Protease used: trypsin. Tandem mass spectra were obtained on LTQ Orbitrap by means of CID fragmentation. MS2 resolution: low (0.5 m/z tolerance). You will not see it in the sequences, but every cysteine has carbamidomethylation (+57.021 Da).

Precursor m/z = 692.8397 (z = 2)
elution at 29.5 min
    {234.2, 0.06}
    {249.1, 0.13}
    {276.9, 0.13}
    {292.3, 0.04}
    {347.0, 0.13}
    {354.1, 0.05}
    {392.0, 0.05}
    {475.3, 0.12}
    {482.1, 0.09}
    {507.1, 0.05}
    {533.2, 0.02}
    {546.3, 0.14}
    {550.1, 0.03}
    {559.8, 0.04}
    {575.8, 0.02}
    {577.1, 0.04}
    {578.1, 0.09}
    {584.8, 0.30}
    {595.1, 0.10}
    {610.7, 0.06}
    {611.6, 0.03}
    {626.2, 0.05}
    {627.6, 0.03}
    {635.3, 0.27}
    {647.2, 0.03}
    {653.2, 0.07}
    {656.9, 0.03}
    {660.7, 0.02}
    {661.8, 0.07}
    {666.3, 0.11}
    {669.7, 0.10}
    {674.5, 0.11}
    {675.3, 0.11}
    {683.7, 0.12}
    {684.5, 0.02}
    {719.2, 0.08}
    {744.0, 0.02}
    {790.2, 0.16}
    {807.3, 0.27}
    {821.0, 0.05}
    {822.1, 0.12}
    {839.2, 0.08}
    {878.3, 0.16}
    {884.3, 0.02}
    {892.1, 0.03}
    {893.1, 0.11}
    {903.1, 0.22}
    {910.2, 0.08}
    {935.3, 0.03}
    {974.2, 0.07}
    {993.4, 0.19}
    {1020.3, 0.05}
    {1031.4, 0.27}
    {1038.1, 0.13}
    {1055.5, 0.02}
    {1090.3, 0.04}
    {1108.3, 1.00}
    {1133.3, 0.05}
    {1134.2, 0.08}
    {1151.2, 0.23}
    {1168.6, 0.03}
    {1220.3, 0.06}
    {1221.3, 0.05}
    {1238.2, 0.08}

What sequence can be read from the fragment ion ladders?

Given a precursor m/z of 692.8397 and a charge of 2+, the neutral mass equals 1383.665 Da.

We read the y series from the C-terminus, starting from water plus a proton (19.018):
y(n) 347.0: +328.0 = an unassigned stretch
y(n) 475.3: +128.3 = K/Q
y(n) 546.3: +71.0 = A
y(n) 807.3: +261.0 = possibly C(+57.02) + T, or F + N, or M(+15.99) + N (order not shown)
y(n) 878.3: +71.0 = A
y(n) 993.4: +115.1 = D
y(n) 1108.3: +114.9 = D
The gap from the last y ion to the whole peptide (MH+) is 276.4, which corresponds to possibly E + F, or E + M(+15.99), or L/I + Y (order not shown)

b series read N-terminus first; origin at a proton (1.007):
b2 276.9: +275.9 = possibly E + F, or E + M(+15.99), or L/I + Y (order not shown)
b3 392.0: +115.1 = D
b4 507.1: +115.1 = D
b5 578.1: +71.0 = A
b7 839.2: +261.1 = possibly C(+57.02) + T, or F + N, or M(+15.99) + N (order not shown)
b8 910.2: +71.0 = A
b9 1038.1: +127.9 = K/Q
b10 1151.2: +113.1 = L/I
b11 1238.2: +87.0 = S
End of the b ladder to MH+ - H2O: 128.5 = K/Q

Putting the steps together: (275.9 Da)DDA(261.1 Da)A(K/Q)LS(K/Q). This is not a full sequence. Mass does not tell L from I, so L stands for either.

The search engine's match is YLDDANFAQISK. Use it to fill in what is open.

YL accounts for the 275.9 gap (calc. 276.147).
NF accounts for the 261.1 gap (calc. 261.111).
Its calculated mass is 1383.667 Da, and the precursor gives 1383.665.

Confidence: 99%
Marked peaks:
1108.3 y10
807.3 y7
1151.2 b10
993.4 y9
790.2 y7-NH3
878.3 y8
546.3 y5
249.1 a2
347.0 y3
276.9 b2
1038.1 b9
683.7 prec-H2O^2+
475.3 y4
822.1 b7-NH3
893.1 b8-NH3
578.1 b5
910.2 b8
1238.2 b11
1134.2 b10-NH3
839.2 b7
1220.3 b11-H2O
1133.3 b10-H2O
392.0 b3
507.1 b4
1020.3 b9-H2O
1090.3 y10-H2O
550.1 a5
892.1 b8-H2O